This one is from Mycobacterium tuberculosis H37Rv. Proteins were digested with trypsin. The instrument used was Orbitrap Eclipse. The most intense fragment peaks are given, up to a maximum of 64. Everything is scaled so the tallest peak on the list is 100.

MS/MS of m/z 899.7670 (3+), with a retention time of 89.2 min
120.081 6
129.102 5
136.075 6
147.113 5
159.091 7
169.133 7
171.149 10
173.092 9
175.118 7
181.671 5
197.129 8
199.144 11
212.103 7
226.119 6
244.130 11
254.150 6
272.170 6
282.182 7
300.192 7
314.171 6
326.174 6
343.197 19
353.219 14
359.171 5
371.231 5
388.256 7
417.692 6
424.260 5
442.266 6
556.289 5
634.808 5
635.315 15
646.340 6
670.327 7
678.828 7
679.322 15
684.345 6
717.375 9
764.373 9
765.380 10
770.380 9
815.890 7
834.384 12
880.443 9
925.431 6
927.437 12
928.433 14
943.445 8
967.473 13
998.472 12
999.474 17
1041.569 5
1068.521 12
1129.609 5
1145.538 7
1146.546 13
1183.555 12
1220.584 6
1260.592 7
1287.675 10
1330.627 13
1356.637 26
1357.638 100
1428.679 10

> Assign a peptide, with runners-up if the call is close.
{"WAEQHKYPVEVFDTSYAEEAGIK": "almost certain"}

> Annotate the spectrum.
imm. F at 120.081, y1-H2O at 129.102, imm. Y at 136.075, y1 at 147.113, imm. W at 159.091, y3-NH3 at 300.192, internal-PVE at 326.174, a3 at 359.171, y4-NH3 at 371.231, y4 at 388.256, b10++ at 634.808, y6 at 646.340, b11++ at 684.345, y7 at 717.375, y8 at 880.443, b7-H2O at 925.431, b7 at 943.445, y9 at 967.473, y10 at 1068.521, y11 at 1183.555, y21++ at 1220.584, y12 at 1330.627

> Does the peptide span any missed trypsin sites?
1 altogether: after K6.

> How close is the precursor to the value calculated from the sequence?
Taking 899.7659 as the calculated m/z, the error equals +1.2 ppm.